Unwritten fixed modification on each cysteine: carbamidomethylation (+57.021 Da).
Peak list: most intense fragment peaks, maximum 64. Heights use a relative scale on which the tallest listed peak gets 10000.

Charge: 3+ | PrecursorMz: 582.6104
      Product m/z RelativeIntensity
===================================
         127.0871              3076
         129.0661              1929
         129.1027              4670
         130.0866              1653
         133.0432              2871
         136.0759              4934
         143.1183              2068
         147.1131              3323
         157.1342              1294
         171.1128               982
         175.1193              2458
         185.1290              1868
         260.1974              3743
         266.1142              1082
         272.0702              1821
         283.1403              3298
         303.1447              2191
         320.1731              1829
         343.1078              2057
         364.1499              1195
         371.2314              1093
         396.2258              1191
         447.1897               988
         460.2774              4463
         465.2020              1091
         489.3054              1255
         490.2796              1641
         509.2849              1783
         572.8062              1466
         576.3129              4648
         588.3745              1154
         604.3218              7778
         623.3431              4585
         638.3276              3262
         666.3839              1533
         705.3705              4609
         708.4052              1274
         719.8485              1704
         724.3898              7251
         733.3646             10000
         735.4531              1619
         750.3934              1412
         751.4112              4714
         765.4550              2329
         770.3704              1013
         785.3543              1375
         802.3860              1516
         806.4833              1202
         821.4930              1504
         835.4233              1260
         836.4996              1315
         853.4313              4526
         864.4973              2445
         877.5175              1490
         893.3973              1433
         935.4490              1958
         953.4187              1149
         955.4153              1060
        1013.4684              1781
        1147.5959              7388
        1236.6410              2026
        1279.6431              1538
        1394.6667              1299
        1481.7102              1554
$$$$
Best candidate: YRLGNECETYAELK (0.99)
Elemental formula: C75H116N20O26S | Precursor error: +0.2 ppm | Bonds covered: 10 of 13 | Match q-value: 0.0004 | Measured neutral mass: 1744.809 Da | Residues whose order the peaks leave open: Y1-R2, L3-G4, A11-E12
Interpreted peaks: 147.1131 [y1], 260.1974 [y2], 460.2774 [y4], 623.3431 [y5], 724.3898 [y6], 853.4313 [y7], 1013.4684 [y8], 320.1731 [b2], 490.2796 [b4], 604.3218 [b5], 733.3646 [b6], 893.3973 [b7], 129.1027 [y1-H2O], 130.0866 [y1-NH3], 371.2314 [y3-H2O], 835.4233 [y7-H2O], 303.1447 [b2-NH3], 705.3705 [a6], 364.1499 [int(YAE)], 465.2020 [int(ETYA)], 133.0432 [C(cam) immonium], 136.0759 [Y immonium]

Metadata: The sample was prepared from Enterobacter cloacae. Proteins were subjected to digestion with trypsin. The peptides were measured on Q Exactive Plus. These are deconvoluted peaks, so an ion of higher charge, the precursor included, can appear at its 1+ m/z.